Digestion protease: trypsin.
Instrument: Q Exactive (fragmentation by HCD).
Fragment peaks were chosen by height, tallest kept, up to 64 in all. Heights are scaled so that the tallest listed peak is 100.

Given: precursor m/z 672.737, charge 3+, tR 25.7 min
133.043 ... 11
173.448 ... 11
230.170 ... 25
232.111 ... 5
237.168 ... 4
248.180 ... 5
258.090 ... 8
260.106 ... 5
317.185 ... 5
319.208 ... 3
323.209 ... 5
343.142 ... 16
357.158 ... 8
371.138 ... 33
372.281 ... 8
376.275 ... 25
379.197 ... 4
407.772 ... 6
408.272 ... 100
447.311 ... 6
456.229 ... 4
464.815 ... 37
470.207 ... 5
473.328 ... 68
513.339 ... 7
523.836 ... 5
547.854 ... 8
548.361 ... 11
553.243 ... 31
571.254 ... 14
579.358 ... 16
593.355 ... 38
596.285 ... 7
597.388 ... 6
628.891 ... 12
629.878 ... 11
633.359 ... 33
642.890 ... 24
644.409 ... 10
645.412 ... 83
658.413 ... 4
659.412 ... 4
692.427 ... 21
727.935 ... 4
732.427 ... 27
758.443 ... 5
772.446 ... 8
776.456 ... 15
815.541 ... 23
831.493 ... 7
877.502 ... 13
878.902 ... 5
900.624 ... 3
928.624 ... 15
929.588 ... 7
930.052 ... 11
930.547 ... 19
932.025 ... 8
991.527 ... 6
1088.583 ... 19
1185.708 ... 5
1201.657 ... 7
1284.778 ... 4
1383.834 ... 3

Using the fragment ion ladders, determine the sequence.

Precursor at m/z 672.737 and 3+, hence neutral mass 2015.189 Da.

The y series is read from the C-terminus and starts from water plus a proton (19.018):
y1 376.275: +357.257 = K(+229.16)
y2 473.328: +97.053 = P
y3 633.359: +160.031 = C(+57.02)
y4 732.427: +99.068 = V
y5 831.493: +99.066 = V
y6 991.527: +160.034 = C(+57.02)
y7 1088.583: +97.056 = P
y8 1201.657: +113.074 = L/I
How far from the last y ion to MH+? 814.54 = a gap that this step does not resolve

b series from the N-terminal end, starting value H+ (1.007):
b? 815.541: +814.534 = a gap that this step does not resolve
b? 928.624: +113.083 = L/I
b? 1185.708: +257.084 = possibly C(+57.02) + P, or E + Q
b? 1284.778: +99.070 = V
b? 1383.834: +99.056 = V
(MH+ - H2O) less the final b ion: 614.35 = a gap that this step does not resolve

These steps get as far as {814.534}LPC[+57.0215]VVC[+57.0215]PK[+229.1629], leaving the gaps open. L is written for L/I.

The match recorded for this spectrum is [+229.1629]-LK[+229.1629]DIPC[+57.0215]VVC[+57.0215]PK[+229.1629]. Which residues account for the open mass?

The gap of 814.534 is [+229.1629]-LK[+229.1629]D, calculated 814.532.
The peptide's calculated mass is 2015.188 Da.

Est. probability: 99%
Ions assigned: 408.272 [b3²⁺]; 473.328 [y2]; 593.355 [b6²⁺]; 464.815 [b4²⁺]; 633.359 [y3]; 732.427 [y4]; 230.170 [whole tag]; 376.275 [y1]; 642.890 [b7²⁺]; 815.541 [b3]; 692.427 [b8²⁺]; 1088.583 [y7]; 928.624 [b4]; 133.043 [imm. C(cam)]; 772.446 [b9²⁺]; 258.090 [internal PC[+57.0215]]; 357.158 [internal PC[+57.0215]V]; 831.493 [y5]; 1201.657 [y8]; 513.339 [b5²⁺]; 991.527 [y6]; 1185.708 [b6]; 317.185 [y3²⁺]; 260.106 [internal C[+57.0215]V]; 232.111 [internal C[+57.0215]V-CO]; 1284.778 [b7]; 456.229 [internal PC[+57.0215]VV]; 237.168 [y2²⁺]; 1383.834 [b8]; 900.624 [a4]